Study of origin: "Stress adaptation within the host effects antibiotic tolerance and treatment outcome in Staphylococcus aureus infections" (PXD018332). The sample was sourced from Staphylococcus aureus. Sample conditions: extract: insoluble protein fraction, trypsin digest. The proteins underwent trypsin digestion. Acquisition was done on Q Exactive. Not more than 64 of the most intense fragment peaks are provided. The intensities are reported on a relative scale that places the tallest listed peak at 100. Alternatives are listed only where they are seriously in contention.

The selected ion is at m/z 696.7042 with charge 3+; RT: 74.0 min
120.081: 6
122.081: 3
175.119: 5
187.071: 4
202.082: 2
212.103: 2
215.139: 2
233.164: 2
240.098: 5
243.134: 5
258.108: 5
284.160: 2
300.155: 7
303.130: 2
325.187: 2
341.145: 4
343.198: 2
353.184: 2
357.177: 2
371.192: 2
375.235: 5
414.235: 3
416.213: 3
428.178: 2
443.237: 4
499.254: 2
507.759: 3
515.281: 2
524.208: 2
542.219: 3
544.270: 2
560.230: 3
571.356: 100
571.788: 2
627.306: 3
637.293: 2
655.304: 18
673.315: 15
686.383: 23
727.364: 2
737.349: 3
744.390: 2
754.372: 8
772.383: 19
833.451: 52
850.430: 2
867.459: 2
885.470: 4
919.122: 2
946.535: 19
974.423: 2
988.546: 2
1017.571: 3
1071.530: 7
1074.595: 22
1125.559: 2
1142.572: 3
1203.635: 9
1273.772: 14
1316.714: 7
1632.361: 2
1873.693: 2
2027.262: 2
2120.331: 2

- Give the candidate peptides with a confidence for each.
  {"EQTSNIVIEGAIFDPVSIR": "99%"}

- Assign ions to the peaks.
  y1 175.119
y3 375.235
y5 571.356
y6 686.383
y7 833.451
y8 946.535
y9 1017.571
y10 1074.595
y11 1203.635
y12 1316.714
b2 258.108
b5 560.230
b6 673.315
b7 772.383
b8 885.470
b10 1071.530
b11 1142.572
b2-18 240.098
b3-18 341.145
b4-18 428.178
b5-18 542.219
b6-18 655.304
b7-18 754.372
b8-18 867.459
a7 744.390
int EG 187.071
int SN 202.082
int IE-28 215.139
int IE 243.134
int PVS 284.160
int IEG 300.155
int TSN 303.130
int IEGA 371.192
int SNIV 414.235
int TSNI 416.213
immonium F 120.081